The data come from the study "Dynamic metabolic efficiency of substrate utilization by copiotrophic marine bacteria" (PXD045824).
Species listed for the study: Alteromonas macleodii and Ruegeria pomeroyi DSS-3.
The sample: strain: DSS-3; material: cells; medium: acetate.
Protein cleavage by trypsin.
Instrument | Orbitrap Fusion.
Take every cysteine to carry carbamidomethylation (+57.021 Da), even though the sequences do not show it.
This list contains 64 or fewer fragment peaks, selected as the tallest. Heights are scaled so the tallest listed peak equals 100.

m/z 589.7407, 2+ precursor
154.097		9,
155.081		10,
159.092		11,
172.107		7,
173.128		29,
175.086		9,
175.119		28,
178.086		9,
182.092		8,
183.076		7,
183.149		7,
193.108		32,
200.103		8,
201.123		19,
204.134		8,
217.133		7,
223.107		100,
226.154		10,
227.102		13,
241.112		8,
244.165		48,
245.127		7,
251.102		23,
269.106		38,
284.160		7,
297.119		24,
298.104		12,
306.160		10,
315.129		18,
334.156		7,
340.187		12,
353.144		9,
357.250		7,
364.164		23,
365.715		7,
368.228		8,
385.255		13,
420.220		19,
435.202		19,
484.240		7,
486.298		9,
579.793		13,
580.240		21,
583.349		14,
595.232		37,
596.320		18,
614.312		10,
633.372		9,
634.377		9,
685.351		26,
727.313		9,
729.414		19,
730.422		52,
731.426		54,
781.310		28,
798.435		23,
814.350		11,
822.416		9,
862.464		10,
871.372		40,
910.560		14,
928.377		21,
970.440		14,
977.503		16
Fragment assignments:
* 204.134 = y2
* 364.164 = y3
* 435.202 = y4
* 595.232 = y5
* 781.310 = y6
* 928.377 = y7
* 251.102 = b2
* 223.107 = a2
* 159.092 = imm W
Proposed peptide: SYFWCACGK (high)
Modified residues: only the fixed ones
Elemental formula: C53H71N13O14S2
Theoretical neutral mass: 1177.4685 Da
Mass error: -1.4 ppm
Cleavages seen: 6 of 8
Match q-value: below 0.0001
Protein match: Iron-binding zinc finger CDGSH type domain-containing protein (SPO0943, Q5LUV9)
Residues: 22-30
Organism: Ruegeria pomeroyi
Further peaks fit a co-eluting peptide: HMTILPELPK/2 at m/z 589.83, with y2 244.165, b2 269.106, y3 357.250, b5 596.320, b7 822.416, y8 910.560